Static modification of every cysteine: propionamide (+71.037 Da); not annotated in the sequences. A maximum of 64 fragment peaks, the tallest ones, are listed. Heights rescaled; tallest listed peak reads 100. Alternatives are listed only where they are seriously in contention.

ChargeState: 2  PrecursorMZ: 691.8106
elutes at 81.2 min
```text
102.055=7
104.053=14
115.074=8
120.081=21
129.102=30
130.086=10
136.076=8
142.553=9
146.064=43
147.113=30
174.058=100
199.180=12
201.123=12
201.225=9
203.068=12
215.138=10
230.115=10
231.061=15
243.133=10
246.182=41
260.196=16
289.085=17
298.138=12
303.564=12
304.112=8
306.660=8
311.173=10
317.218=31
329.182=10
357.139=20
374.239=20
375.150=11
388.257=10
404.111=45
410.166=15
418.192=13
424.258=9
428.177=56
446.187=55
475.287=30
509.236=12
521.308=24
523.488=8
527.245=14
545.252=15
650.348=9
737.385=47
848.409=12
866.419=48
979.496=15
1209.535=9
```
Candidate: (ac)-MDDLESEFNLK
Chance of being right: 99%
Chemical formula: C59H91N13O23S
Monoisotopic mass: 1381.6071 Da
Share of listed intensity explained: 54%
Protein: Ceramide-1-phosphate transfer protein (CPTP, Q0VCQ0)
Position in protein: 1-11
Residues the ladder does not order: none
Peak assignments: 174.058 b1, 866.419 y7, 737.385 y6, 404.111 b3, 146.064 a1, 129.102 y1-H2O, 147.113 y1, 521.308 y4, 120.081 immonium F, 374.239 y3, 289.085 b2, 260.196 y2, 231.061 int(DD), 979.496 y8, 104.053 immonium M, 848.409 y7-H2O, 203.068 int(DD-CO), 215.138 int(LE-CO), 243.133 int(LE), 130.086 y1-NH3, 650.348 y5, 102.055 immonium E

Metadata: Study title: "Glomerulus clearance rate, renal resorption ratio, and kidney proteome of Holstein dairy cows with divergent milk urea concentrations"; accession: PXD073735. Sample from Bos taurus. Conditions of this sample: strain: German Holstein; material: kidney cortex and medulla; medium: total mixed ration, 15% crude protein. Digestion was done with trypsin. Instrument | Q Exactive HF.